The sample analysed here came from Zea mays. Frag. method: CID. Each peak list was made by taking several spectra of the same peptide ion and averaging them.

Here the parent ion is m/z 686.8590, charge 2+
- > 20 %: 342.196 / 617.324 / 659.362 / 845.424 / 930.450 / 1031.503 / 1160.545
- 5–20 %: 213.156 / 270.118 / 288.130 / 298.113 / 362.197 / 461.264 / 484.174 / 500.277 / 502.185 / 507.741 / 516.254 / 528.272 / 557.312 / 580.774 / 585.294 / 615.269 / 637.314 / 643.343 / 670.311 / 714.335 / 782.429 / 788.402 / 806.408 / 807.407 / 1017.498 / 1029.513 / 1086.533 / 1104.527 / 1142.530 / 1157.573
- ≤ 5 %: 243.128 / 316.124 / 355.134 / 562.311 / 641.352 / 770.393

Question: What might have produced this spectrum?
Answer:
  VLEWGEPTVASGK (confident, 99%)

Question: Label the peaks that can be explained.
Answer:
362.197  y4
461.264  y5
562.311  y6
659.362  y7
788.402  y8
845.424  y9
1031.503  y10
516.254  y10++
1160.545  y11
580.774  y11++
637.314  y12++
213.156  b2
342.196  b3
528.272  b4
585.294  b5
714.335  b6
641.352  y7-H2O
770.393  y8-H2O
507.741  y10-NH3++
1142.530  y11-H2O
500.277  a4
243.128  internal-LE
288.130  internal-EW-CO
298.113  internal-EW-H2O
316.124  internal-EW
502.185  internal-EWGE

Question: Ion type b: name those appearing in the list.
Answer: b2, b3, b4, b5 and b6.